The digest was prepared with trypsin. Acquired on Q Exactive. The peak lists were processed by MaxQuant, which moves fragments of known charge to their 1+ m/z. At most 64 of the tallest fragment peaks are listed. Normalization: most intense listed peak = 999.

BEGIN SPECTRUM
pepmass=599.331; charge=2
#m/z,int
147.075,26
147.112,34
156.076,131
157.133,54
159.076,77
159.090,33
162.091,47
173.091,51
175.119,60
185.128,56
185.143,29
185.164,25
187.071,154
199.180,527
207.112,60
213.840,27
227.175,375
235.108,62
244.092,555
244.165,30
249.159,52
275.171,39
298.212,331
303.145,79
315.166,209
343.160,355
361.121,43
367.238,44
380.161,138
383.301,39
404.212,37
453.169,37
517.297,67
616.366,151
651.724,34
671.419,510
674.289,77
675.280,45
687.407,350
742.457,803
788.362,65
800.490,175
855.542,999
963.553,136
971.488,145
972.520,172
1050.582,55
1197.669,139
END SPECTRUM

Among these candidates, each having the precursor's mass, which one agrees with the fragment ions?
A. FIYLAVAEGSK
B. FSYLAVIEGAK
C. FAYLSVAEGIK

B, that is, FSYLAVIEGAK. Looking at matched b and y ions, we get 2 for A, 10 for B and 4 for C.

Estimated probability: 99%
What each peak is:
147.112 y1
275.171 y3
404.212 y4
517.297 y5
616.366 y6
687.407 y7
800.490 y8
963.553 y9
1050.582 y10
235.108 b2
380.161 b3-H2O
207.112 a2